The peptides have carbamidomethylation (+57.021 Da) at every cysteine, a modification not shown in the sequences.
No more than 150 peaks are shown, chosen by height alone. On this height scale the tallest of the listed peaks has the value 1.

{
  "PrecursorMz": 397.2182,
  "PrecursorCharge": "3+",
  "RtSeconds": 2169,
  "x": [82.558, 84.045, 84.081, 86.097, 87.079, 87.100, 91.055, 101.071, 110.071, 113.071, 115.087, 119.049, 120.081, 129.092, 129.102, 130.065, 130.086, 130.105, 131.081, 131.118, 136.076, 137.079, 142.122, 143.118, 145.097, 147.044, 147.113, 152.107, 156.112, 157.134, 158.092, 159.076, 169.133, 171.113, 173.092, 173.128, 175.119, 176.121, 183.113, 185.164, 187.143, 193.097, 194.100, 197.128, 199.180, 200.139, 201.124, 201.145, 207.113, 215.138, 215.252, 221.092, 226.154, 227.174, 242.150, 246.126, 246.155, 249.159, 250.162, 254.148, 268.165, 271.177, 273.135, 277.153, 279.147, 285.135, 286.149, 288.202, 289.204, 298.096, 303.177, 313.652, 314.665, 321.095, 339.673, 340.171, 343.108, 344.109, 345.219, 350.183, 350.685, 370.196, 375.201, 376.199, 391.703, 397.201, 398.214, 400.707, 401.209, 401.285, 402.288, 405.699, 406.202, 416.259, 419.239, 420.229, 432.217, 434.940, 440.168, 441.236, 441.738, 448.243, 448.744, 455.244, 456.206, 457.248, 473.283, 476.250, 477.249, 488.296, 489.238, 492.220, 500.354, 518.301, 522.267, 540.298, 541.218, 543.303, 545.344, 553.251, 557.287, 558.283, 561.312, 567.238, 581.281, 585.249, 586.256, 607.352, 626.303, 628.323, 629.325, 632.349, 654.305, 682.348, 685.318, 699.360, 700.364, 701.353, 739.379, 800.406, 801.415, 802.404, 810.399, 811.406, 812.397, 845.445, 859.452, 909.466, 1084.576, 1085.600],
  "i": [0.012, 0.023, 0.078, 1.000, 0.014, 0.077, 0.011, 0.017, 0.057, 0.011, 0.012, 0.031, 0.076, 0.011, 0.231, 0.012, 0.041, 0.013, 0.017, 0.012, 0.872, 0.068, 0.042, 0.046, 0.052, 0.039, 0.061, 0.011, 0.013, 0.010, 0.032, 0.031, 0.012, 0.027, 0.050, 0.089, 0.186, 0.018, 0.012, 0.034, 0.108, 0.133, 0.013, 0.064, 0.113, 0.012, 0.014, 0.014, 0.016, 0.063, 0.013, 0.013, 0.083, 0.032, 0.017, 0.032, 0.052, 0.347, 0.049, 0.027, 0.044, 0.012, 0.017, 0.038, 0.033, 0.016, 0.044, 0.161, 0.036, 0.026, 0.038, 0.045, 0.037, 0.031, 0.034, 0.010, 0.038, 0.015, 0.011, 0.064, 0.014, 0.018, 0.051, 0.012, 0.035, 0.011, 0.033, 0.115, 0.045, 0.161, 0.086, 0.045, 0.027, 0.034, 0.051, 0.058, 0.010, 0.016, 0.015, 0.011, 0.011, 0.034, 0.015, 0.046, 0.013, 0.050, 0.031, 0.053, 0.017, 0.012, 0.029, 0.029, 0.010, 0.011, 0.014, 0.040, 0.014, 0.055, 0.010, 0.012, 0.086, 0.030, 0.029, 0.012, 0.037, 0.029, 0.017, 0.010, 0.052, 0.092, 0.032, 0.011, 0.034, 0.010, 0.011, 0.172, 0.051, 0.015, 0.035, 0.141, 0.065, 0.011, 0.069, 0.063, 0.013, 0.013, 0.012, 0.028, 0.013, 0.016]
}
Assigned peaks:
84.081 → imm(K-NH3)
86.097 → imm(L/I)
87.100 → imm(L/I) iso1
110.071 → imm(H)
129.102 → y1-H2O
130.086 → y1-NH3
130.105 → y1-H2O iso1
136.076 → imm(Y)
137.079 → imm(Y) iso1
145.097 → int TA-CO
147.113 → y1
173.092 → int TA
187.143 → int LT-CO
197.128 → int LT-H2O
199.180 → int IL-CO
215.138 → int LT
227.174 → int IL
249.159 → a2
250.162 → a2 iso1
277.153 → b2
279.147 → y4++
298.096 → int HC
314.665 → y5++
350.183 → y6++
350.685 → y6++ iso1
391.703 → y7-H2O++
400.707 → y7++
401.209 → y7++ iso1
420.229 → y3
440.168 → int AAHC
448.243 → y8-H2O++
448.744 → y8-H2O++ iso1
457.248 → y8++
522.267 → b9++
557.287 → y4
628.323 → y5
629.325 → y5 iso1
699.360 → y6
700.364 → y6 iso1
800.406 → y7
801.415 → y7 iso1
Putative IDs: {"YILTAAHCLK": 0.99}
Precursor mass error: +0.2 ppm
Backbone bonds with an ion: 7 of 9
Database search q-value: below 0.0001
From protein: CLIP domain-containing serine protease (100114471, A0A7M6UD36)
Position in protein: 164-173
Taxon: Nasonia vitripennis
Residues whose order the peaks leave open: Y1-I2, C8-L9

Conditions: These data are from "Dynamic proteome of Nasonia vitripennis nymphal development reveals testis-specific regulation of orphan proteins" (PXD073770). The sample material stems from Nasonia vitripennis. Digestion enzyme: trypsin. The measurements were made on Q Exactive HF.